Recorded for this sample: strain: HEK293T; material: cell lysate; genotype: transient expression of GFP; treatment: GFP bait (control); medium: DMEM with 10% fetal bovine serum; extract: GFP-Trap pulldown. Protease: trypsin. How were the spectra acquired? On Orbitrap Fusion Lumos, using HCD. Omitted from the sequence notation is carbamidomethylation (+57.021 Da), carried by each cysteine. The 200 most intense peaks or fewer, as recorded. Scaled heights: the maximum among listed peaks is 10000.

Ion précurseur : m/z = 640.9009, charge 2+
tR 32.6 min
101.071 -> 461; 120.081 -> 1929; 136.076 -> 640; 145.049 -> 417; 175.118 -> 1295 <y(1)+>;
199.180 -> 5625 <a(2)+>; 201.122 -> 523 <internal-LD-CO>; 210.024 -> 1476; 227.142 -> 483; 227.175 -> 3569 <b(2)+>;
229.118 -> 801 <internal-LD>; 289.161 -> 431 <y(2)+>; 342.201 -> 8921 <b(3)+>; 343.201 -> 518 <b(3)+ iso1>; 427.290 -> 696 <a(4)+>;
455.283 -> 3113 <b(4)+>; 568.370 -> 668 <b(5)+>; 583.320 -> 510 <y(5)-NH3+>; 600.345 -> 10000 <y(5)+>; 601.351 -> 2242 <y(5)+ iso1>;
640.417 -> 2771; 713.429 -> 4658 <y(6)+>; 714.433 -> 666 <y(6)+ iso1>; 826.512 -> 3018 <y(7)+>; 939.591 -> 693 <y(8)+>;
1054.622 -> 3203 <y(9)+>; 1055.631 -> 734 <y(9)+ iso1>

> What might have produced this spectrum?
ILDLLIPLTNR (near certain, 99%)